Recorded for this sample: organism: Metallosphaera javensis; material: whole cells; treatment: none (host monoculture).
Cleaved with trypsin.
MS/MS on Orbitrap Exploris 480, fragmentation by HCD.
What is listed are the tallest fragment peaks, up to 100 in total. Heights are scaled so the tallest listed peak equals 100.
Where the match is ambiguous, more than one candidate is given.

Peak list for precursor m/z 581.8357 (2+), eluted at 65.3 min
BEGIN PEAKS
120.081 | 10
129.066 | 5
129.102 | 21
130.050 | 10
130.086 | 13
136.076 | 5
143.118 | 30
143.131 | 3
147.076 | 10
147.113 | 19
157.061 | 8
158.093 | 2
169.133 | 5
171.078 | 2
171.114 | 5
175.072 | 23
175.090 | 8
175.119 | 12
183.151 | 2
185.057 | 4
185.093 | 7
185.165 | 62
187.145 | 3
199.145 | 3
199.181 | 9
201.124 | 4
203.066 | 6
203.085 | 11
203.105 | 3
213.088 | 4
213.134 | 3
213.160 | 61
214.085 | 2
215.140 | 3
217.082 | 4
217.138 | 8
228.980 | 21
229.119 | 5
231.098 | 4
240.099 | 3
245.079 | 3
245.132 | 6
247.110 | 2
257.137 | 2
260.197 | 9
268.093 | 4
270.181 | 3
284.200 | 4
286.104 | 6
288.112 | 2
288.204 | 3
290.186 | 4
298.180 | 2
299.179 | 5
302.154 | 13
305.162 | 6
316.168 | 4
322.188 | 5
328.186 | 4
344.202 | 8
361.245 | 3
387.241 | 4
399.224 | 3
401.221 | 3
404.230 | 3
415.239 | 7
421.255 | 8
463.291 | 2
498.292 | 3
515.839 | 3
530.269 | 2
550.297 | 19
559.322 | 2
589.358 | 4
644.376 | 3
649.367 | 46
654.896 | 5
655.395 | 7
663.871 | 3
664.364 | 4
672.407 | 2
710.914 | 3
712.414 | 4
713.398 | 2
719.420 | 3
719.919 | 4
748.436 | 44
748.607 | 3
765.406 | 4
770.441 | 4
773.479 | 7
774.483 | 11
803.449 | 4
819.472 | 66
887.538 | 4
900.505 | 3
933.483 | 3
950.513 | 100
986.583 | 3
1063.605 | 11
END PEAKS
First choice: VLMAVVEVFR (99%)
Modifications: none | Formula: C54H91N13O13S | Error: -1.0 ppm | Intensity explained: 63% | Cleavages seen: 9 of 9 | Neutral mass: 1161.657 Da
Marked peaks:
* 120.08 = immonium F
* 143.12 = int(AV-28)
* 158.09 = y1-17
* 171.11 = int(AV)
* 175.09 = int(MA-28)
* 175.12 = y1
* 185.17 = a2
* 199.15 = int(VV)
* 201.12 = int(VE-28)
* 203.09 = int(MA)
* 213.16 = b2
* 217.14 = int(LM-28)
* 229.12 = int(VE)
* 245.13 = int(LM)
* 270.18 = int(AVV)
* 302.15 = int(MAV)
* 305.16 = y2-17
* 316.17 = int(LMA)
* 322.19 = y2
* 328.19 = int(VVE)
* 344.20 = b3
* 387.24 = a4
* 399.22 = int(AVVE)
* 401.22 = int(MAVV)
* 404.23 = y3-17
* 415.24 = b4
* 421.26 = y3
* 550.30 = y4
* 649.37 = y5
* 748.44 = y6
* 819.47 = y7
* 933.48 = y8-17
* 950.51 = y8
* 1063.61 = y9